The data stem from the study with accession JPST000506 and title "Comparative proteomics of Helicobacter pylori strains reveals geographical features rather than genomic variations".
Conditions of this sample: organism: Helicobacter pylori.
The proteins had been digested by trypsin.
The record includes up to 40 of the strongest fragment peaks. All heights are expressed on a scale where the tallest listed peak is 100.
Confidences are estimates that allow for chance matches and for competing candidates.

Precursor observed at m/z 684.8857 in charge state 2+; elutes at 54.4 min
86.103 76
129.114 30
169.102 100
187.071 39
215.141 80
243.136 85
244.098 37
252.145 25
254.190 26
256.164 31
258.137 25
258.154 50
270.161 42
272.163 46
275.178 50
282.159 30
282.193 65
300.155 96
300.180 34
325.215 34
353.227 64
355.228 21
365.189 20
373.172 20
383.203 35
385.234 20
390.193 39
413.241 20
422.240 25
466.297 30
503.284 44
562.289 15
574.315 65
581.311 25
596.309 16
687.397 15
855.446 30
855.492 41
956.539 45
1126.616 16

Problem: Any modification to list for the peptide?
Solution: No reportable modification.

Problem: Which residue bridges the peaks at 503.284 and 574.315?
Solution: The gap amounts to 71.031; the matching residue is alanine (A) at residue mass 71.037.

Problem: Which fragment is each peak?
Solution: 275.178 [y2+ +QK] | 390.193 [y3+ +D] | 503.284 [y4+ +I] | 574.315 [y5+ +A] | 687.397 [y6+ +I] | 855.492 [y8+ +PA] | 956.539 [y9+ +T] | 1126.616 [y11+ +GL] | 243.136 [b2+ +IE] | 300.155 [b3+ +G] | 413.241 [b4+ +L] | 258.137 [y2-NH3+] | 373.172 [y3-NH3+] | 215.141 [a2+] | 272.163 [a3+] | 187.071 [internal-EG] | 256.164 [internal-AIA] | 466.297 [internal-PAIAI]

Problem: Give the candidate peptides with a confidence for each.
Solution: IEGLTPAIAIDQK
Probability: 99%
Alternative assignments: none in contention

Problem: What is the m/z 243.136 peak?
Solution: Peak at m/z 243.136, assigned b2+: the first 2 residues (IE), charge 1+.

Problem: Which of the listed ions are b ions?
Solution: b2, b3 and b4.

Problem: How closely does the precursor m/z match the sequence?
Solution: Against the calculated m/z of 684.8903, the error is -6.7 ppm.